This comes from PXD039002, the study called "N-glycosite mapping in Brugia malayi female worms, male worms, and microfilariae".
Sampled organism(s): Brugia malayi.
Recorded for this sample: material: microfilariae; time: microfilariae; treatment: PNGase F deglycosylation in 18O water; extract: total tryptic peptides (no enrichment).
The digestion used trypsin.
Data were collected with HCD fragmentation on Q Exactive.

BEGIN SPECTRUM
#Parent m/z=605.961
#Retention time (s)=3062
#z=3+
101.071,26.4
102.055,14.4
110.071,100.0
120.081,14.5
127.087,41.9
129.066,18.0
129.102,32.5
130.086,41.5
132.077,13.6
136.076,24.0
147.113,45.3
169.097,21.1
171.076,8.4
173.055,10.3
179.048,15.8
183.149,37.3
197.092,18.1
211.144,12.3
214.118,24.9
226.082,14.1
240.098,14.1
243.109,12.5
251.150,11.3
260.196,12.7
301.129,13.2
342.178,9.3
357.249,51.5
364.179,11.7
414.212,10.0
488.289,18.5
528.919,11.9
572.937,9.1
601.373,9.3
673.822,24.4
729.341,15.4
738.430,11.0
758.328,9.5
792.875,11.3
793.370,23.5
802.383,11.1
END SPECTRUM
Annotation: 147.113 y1; 260.196 y2; 357.249 y3; 488.289 y4; 601.373 y5; 738.430 y6; 673.822 y11^2+; 572.937 y14^3+; 214.118 b2; 342.178 b3; 129.102 y1-18; 130.086 y1-17; 729.341 y12-17^2+; 792.875 y13-18^2+; 793.370 y13-17^2+; 197.092 b2-17; 183.149 int PI-28; 211.144 int PI; 243.109 int NQ; 251.150 int HL; 301.129 int YH; 414.212 int YHL; 101.071 Imm-Q; 102.055 Imm-E; 110.071 Imm-H; 136.076 Imm-Y
Sequence: VNQQSNDEYHLMPIK (secure)
Mods: none; Formula: C78H122N22O26S; Matched intensity: 74%; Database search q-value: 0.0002; Precursor neutral mass: 1814.861 Da; Residues the ladder does not order: S5-Y9